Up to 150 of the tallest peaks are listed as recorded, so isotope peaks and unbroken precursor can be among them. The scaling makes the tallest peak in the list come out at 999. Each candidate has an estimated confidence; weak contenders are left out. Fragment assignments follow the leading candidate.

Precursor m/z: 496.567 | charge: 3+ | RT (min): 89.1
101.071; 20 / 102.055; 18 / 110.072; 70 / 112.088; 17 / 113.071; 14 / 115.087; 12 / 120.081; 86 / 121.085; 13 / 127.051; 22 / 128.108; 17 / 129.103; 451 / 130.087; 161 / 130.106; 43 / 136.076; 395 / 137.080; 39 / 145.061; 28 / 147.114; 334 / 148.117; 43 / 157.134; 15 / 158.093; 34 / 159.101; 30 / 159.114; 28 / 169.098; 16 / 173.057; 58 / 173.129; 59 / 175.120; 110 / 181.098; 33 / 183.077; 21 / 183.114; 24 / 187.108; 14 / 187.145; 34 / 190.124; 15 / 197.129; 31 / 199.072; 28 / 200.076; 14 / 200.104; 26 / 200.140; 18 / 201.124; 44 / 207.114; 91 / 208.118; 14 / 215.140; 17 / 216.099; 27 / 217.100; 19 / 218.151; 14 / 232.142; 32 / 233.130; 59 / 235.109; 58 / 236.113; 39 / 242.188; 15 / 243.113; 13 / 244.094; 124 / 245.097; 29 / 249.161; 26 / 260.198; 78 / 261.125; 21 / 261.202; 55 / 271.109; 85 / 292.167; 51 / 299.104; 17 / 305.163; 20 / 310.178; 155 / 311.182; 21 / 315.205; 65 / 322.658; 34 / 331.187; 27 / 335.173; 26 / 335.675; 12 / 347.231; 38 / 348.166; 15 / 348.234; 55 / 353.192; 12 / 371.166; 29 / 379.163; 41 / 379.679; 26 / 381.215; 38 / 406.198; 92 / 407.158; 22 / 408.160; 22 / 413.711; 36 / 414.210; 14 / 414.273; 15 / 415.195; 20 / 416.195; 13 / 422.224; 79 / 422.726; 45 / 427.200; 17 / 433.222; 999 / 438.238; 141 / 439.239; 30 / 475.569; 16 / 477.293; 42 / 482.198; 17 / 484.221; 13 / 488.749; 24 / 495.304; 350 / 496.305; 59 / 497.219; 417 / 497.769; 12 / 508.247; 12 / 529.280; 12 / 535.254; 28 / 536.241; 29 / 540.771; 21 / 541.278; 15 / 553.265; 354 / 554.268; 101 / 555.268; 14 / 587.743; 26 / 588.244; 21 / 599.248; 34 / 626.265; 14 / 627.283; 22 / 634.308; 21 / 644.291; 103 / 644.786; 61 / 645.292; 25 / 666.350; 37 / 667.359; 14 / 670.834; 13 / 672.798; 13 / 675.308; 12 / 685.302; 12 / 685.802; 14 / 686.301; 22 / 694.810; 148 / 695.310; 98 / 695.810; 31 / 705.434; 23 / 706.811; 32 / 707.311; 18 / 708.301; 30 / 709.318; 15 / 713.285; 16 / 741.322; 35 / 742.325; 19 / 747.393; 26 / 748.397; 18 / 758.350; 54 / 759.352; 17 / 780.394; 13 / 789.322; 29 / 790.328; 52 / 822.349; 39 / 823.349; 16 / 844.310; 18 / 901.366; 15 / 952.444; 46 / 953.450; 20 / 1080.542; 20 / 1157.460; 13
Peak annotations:
* 129.103 = y1-H2O+
* 130.087 = y1-NH3+
* 130.106 = y1-H2O+ isotope
* 136.076 = immonium Y
* 137.080 = immonium Y isotope
* 147.114 = y1+
* 148.117 = y1+ isotope
* 181.098 = b2-CH4SO+
* 217.100 = a2+
* 244.094 = internal N[Deamidated]GA
* 245.097 = internal N[Deamidated]GA isotope
* 292.167 = y2-H2O+
* 310.178 = y2+
* 311.182 = y2+ isotope
* 381.215 = y3+
* 407.158 = internal N[Deamidated]GAY
* 415.195 = internal KGDN
* 438.238 = y4+
* 439.239 = y4+ isotope
* 529.280 = b5-CH4SO+
* 536.241 = y5-NH3+
* 540.771 = y10++
* 541.278 = y10++ isotope
* 553.265 = y5+
* 554.268 = y5+ isotope
* 555.268 = y5+ 2nd isotope
* 666.350 = y6+
* 667.359 = y6+ isotope
* 670.834 = y12++
* 708.301 = b6+
* 758.350 = b7-CH4SO+
* 759.352 = b7-CH4SO+ isotope
* 780.394 = y7+
* 822.349 = b7+
* 823.349 = b7+ isotope
* 952.444 = y9+
* 953.450 = y9+ isotope
* 1080.542 = y10+
Proposed peptide: M[Oxidation]PYKGDNIN[Deamidated]GAYK (low); MP[Oxidation]YKGDNIN[Deamidated]GAYK (very low)

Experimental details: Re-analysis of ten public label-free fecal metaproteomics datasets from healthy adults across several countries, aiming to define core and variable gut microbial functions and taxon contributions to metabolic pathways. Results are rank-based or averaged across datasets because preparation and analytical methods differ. enzyme=trypsin. Spectra were recorded on orbitrap using HCD fragmentation.